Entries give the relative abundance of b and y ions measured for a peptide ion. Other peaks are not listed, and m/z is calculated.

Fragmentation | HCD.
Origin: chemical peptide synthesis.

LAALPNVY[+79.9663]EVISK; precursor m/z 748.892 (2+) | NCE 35
147.113[7] = y1
185.128[88] = b2
234.145[19] = y2
256.166[100] = b3
347.229[7] = y3
369.250[2] = b4
446.297[7] = y4
564.770[34] = y9^2
575.340[5] = y5
621.312[2] = y10^2
818.370[12] = y6
917.438[9] = y7
1031.481[11] = y8
1128.534[50] = y9
1241.618[2] = y10

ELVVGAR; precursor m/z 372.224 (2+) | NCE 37
175.119[56] = y1
243.134[16] = b2
246.156[5] = y2
303.178[84] = y3
402.246[100] = y4
501.314[55] = y5
614.398[3] = y6

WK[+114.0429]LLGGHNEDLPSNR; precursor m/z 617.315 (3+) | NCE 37
175.119[24] = y1
237.127[4] = y4^2
289.162[3] = y2
376.194[10] = y3
385.221[2] = b6^2
429.224[7] = b2
453.751[1] = b7^2
473.247[100] = y4
510.772[2] = b8^2
541.255[20] = y9^2
542.309[8] = b3
569.765[6] = y10^2
575.294[2] = b9^2
586.331[100] = y5
598.276[23] = y11^2
632.807[3] = b10^2
654.818[25] = y12^2
701.358[36] = y6
711.360[18] = y13^2
769.436[4] = b6
830.400[29] = y7
832.429[5] = y14^2
944.443[55] = y8
1081.502[6] = y9
1138.524[6] = y10
1195.545[23] = y11
1308.629[6] = y12

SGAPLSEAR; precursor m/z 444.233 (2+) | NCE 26
145.061[14] = b2
175.119[2] = y1
216.098[11] = b3
246.156[4] = y2
313.151[1] = b4
336.687[100] = y6^2
372.206[7] = y7^2
375.199[2] = y3
462.231[22] = y4
575.315[11] = y5
672.367[49] = y6
743.405[2] = y7
800.426[1] = y8